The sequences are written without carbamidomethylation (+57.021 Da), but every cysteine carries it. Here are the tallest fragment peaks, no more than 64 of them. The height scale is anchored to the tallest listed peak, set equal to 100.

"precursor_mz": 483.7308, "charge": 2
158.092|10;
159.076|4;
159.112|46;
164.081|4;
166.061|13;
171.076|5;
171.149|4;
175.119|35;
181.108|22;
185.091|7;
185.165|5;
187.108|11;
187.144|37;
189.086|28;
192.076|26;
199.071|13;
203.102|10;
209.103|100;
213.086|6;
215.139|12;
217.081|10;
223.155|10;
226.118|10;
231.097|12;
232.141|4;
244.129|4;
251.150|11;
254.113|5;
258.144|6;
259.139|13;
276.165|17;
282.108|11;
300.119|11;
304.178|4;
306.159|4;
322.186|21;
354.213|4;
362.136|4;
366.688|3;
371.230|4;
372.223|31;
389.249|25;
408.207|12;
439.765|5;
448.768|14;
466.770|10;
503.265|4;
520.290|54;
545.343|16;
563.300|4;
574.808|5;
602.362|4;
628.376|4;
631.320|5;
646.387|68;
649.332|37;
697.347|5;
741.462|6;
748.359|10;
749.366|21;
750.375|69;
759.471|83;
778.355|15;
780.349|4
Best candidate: DTTEMLTR, 0.99
Modifications: none | Precursor mass error: -1.8 ppm | Intensity explained: 34% | Cleavages seen: 6 of 7 | Protein match: Aminopeptidase N (pepN, Q5LPK7) | Location: 839-846 | Species: Ruegeria pomeroyi | Order not fixed by the main ion series: D1-T2
Peak assignments:
175.119	y1
276.165	y2
389.249	y3
520.290	y4
649.332	y5
750.375	y6
217.081	b2
158.092	y1-17
259.139	y2-17
372.223	y3-17
503.265	y4-17
631.320	y5-18
366.688	y6-18(2+)
199.071	b2-18
300.119	b3-18
189.086	a2
362.136	int TEM

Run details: Organisms in this study: Alteromonas macleodii and Ruegeria pomeroyi DSS-3. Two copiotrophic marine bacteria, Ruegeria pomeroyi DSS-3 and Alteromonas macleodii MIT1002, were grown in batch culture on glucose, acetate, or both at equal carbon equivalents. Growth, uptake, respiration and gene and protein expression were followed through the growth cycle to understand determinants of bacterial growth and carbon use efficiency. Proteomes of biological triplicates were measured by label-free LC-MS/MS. Experimental condition: strain: DSS-3; material: cells; medium: acetate. Enzymatic digestion was performed using trypsin. The instrument in this experiment was Orbitrap Fusion.